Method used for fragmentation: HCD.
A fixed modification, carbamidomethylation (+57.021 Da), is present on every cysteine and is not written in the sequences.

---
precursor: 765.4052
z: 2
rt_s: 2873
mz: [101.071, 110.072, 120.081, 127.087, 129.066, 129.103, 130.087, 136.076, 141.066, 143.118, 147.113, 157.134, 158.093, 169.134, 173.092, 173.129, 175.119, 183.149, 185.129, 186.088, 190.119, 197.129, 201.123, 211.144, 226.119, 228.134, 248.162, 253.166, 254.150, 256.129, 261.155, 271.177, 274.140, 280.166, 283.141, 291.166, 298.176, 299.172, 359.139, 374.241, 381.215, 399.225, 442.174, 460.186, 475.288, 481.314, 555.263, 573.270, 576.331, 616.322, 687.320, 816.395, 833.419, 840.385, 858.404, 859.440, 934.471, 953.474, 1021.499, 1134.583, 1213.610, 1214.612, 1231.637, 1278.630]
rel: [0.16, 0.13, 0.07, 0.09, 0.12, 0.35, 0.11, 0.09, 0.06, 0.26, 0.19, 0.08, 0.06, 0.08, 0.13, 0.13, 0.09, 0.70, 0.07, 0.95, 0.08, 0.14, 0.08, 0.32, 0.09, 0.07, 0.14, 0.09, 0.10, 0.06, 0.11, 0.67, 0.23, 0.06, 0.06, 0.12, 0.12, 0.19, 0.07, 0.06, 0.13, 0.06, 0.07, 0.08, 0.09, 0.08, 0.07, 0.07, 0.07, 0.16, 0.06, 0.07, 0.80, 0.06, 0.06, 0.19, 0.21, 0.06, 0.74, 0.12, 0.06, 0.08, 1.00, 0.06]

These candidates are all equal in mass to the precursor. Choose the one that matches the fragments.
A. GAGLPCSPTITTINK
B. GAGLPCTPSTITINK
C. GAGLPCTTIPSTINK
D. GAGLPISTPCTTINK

D: GAGLPISTPCTTINK. Matching the b and y ions to the spectrum gives 11 for A, 10 for B, 10 for C and 14 for D.

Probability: 99%
Ions assigned: 147.11 -> y1 | 261.16 -> y2 | 374.24 -> y3 | 475.29 -> y4 | 576.33 -> y5 | 833.42 -> y7 | 934.47 -> y8 | 1021.50 -> y9 | 1134.58 -> y10 | 1231.64 -> y11 | 616.32 -> y11^2+ | 129.07 -> b2 | 186.09 -> b3 | 299.17 -> b4 | 129.10 -> y1-H2O | 130.09 -> y1-NH3 | 816.40 -> y7-NH3 | 1214.61 -> y11-NH3 | 101.07 -> a2 | 158.09 -> a3 | 271.18 -> a4 | 173.13 -> int(IS-CO) | 183.15 -> int(LP-CO) | 201.12 -> int(IS) | 211.14 -> int(LP) | 228.13 -> int(IN) | 280.17 -> int(PIS-H2O) | 298.18 -> int(PIS) | 359.14 -> int(TPC) | 399.23 -> int(PIST) | 460.19 -> int(TPCT) | 573.27 -> int(PCTTI)